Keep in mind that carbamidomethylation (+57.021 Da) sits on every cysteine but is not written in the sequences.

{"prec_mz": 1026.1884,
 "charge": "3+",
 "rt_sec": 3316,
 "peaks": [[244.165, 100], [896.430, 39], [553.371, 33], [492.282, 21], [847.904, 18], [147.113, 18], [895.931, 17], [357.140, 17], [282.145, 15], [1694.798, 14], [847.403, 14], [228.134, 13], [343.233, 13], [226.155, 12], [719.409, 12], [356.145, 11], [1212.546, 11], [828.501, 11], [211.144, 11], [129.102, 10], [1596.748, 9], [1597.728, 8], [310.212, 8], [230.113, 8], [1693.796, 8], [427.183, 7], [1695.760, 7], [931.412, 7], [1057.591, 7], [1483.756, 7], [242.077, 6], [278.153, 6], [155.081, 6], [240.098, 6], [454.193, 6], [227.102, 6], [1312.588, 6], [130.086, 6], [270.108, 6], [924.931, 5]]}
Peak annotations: 147.113 is y1; 244.165 is y2; 343.233 is y3; 553.371 is y5; 828.501 is y7; 228.134 is b2; 719.409 is b7; 129.102 is y1-H2O; 130.086 is y1-NH3; 226.155 is y2-H2O; 211.144 is internal PL; 227.102 is internal PE; 230.113 is internal TQ; 282.145 is internal PPS; 310.212 is internal PIV; 356.145 is internal PEE; 427.183 is internal PEEA; 492.282 is internal PPSPL
Peptide: VQPPSPLPSSIDSNSSPEEATQFQPIVPK
Estimated confidence: 0.90
PTMs: none; Theoretical neutral mass: 3075.5401 Da; Intensity explained: 58%; Backbone bonds with an ion: 7 of 28; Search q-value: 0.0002; Protein: Ankyrin-2 (Ank2, Q8C8R3); Location: 2649-2677; Taxon: Mus musculus; Measured neutral mass: 3075.543 Da; Order not fixed by the main ion series: V1-Q2, P3-L7, P8-Q22, F23-Q24, P25-I26
Apparently also in the isolation window: DSGPPPSTVSEAEFEEIMK (2+, m/z 1025.47): 278.153 is y2; 357.140 is b4; 454.193 is b5; 1212.546 is y10; 1596.748 is y14; 1693.796 is y15

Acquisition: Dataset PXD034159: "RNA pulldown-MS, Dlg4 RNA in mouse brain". The specimen is from Mus musculus. The study aims to find brain RNA-binding proteins that prefer m6A-modified RNA. Biotinylated RNA baits from a known m6A site in the Dlg4 (PSD-95) mRNA 3'-UTR, carrying m6A or unmodified A, were used for pulldowns from mouse brain lysate. Enrichment was compared against the A-RNA and no-RNA pulldowns. Experimental condition: material: brain lysate; extract: RNA pulldown eluate (biotin elution). The enzyme used for digestion was trypsin. These spectra were measured on Q Exactive HF.